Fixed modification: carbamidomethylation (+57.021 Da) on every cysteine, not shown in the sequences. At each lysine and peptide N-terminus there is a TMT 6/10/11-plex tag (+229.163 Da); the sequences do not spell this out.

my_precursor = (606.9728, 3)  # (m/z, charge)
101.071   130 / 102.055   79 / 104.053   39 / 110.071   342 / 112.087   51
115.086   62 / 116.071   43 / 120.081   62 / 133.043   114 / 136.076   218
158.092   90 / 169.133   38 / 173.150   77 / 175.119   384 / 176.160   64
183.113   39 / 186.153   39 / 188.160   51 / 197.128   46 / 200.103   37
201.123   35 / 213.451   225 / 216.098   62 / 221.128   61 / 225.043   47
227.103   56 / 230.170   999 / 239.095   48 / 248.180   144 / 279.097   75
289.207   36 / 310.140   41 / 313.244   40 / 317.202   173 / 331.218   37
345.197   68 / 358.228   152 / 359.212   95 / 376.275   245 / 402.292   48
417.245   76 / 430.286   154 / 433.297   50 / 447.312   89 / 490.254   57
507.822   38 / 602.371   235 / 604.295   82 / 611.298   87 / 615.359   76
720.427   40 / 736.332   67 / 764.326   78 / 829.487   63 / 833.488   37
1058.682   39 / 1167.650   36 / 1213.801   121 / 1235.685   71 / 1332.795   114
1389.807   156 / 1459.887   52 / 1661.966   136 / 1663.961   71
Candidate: EMNCPETIAQIQR - 0.90
PTMs: only the fixed ones | Error: -0.1 ppm | Explained intensity: 36% | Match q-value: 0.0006 | Protein match: Protein O-glucosyltransferase 2 (POGLUT2, Q6UW63) | Location: 150-162 | Organism: Homo sapiens | Observed mass: 1817.897 Da
Ions assigned: intact tag = 230.17, y1 = 175.12, immonium Q = 101.07, immonium C(cam) = 133.04, b1 = 359.21, y1-NH3 = 158.09, b3 = 604.30, immonium E = 102.06, b4 = 764.33, y5 = 615.36, a4 = 736.33, y7 = 829.49, b2 = 490.25, immonium R-NH3 = 112.09, immonium M = 104.05, a1 = 331.22

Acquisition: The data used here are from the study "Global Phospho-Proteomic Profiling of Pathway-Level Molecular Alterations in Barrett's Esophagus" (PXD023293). Sample organism: Homo sapiens. Recorded for this sample: material: esophageal biopsy; multiplexed: Barrett's esophagus, paired adjacent normal and non-Barrett's control biopsies. Protease: trypsin. MS used: Q Exactive HF-X. Where isotope peaks gave a fragment's charge, it was converted to its singly charged m/z.